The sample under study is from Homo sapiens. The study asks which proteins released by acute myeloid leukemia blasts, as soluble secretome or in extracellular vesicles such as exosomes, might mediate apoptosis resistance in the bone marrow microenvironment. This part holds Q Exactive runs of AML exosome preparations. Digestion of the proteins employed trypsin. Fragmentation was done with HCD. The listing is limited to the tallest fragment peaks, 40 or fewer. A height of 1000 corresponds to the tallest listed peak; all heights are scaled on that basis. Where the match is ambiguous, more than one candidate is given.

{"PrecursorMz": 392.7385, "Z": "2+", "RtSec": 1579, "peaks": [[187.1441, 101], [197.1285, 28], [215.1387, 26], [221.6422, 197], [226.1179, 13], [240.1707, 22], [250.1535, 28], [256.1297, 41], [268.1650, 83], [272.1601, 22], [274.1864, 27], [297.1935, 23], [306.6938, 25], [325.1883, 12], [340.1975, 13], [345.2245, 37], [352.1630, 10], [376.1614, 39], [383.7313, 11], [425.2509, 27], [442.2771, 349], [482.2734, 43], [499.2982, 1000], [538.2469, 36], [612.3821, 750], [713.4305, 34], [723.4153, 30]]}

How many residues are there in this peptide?
The peptide is 8 residues long.

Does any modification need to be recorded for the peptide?
No, none to report.

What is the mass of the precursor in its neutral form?
783.462 Da, where the mass equals 2 times (m/z − 1.00728).

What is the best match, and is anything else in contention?
ATLGPAVR
Confidence: very strong, 99%

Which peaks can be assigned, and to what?
499.2982	y5
612.3821	y6
442.2771	y4
221.6422	y4++
187.1441	internal-TL-CO
268.1650	b3-H2O
482.2734	y5-NH3
345.2245	y3
713.4305	y7
197.1285	internal-TL-H2O
250.1535	y5++
274.1864	y2
425.2509	y4-NH3
215.1387	internal-TL
306.6938	y6++
272.1601	internal-TLG
226.1179	internal-GPA
325.1883	b4-H2O
383.7313	precursor-H2O++

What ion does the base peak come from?
The peak at m/z 499.2982 belongs to y5, i.e. the last 5 residues (GPAVR), charge 1+.